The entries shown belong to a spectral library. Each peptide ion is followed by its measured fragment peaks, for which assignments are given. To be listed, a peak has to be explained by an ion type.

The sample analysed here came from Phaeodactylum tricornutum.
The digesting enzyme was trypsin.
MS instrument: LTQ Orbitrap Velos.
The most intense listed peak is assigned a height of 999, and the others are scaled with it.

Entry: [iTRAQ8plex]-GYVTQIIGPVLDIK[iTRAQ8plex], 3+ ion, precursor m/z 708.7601
101.071:84 immonium Q;
127.087:84 internal GP-CO;
136.075:103 immonium Y;
155.082:168 internal GP;
169.133:274 internal PV-CO;
197.128:199 internal PV;
212.103:64 internal TQ-H2O;
230.114:127 internal TQ;
254.150:138 internal GPV;
305.210:163 cleaved tag;
362.231:60 b1;
425.240:105 internal PVLD;
451.315:723 y1;
494.819:179 y6²⁺;
525.294:234 b2;
564.399:377 y2;
624.361:378 b3;
679.426:525 y3;
725.409:149 b4;
792.511:436 y4;
825.470:76 a5;
835.459:102 b5-H2O;
853.467:999 b5;
891.583:99 y5;
938.555:61 a6;
966.555:598 b6;
988.630:337 y6;
1045.654:457 y7;
1079.636:256 b7;
1136.660:194 b8;
1158.743:117 y8
Estimated probability: 90%

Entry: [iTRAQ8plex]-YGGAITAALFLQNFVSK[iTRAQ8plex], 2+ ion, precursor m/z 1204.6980
233.165:101 internal LF-CO;
243.108:109 internal QN;
256.162:68 internal AAL;
261.160:106 internal LF;
262.120:80 internal NF;
305.209:290 cleaved tag;
356.193:79 internal LQN;
357.211:101 internal AITA;
440.279:284 a1;
451.316:328 y1;
468.273:684 b1;
525.296:184 b2;
538.347:551 y2;
582.315:405 b3;
625.360:373 a4;
637.419:77 y3;
653.353:907 b4;
738.442:129 a5;
766.436:554 b5;
784.488:113 y4;
849.469:185 b6-H2O;
867.485:356 b6;
898.516:108 y5;
920.515:153 b7-H2O;
938.524:490 b7;
1009.558:999 b8;
1094.644:92 a9;
1122.643:553 b9;
1269.716:202 b10;
1382.781:98 b11
Estimated probability: 99%

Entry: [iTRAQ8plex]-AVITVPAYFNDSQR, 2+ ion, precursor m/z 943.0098
112.087:23 immonium R-NH3;
136.076:62 immonium Y;
141.101:57 internal PA-CO;
158.092:36 y1-NH3;
169.097:93 internal PA;
175.119:255 y1;
216.098:41 internal SQ;
230.078:23 internal ND;
286.152:43 y2-NH3;
303.177:55 y2;
332.160:130 internal PAY;
348.252:75 a1;
372.198:25 y3-H2O;
373.182:33 y3-NH3;
376.246:999 b1;
377.143:24 internal FND;
390.210:526 y3;
447.320:148 a2;
475.315:448 b2;
488.208:33 y4-NH3;
505.235:50 y4;
560.405:51 a3;
588.399:147 b3;
593.273:28 internal PAYFN;
602.253:61 y5-NH3;
619.274:29 y5;
671.435:144 b4-H2O;
689.447:108 b4;
708.300:79 internal PAYFND;
749.320:30 y6-NH3;
766.345:38 y6;
770.498:45 b5-H2O;
788.514:38 b5;
929.419:38 y7;
1080.477:112 y9-NH3;
1097.502:452 y9;
1196.572:92 y10;
1297.615:204 y11;
1410.700:158 y12;
1509.772:150 y13
Estimated probability: 99%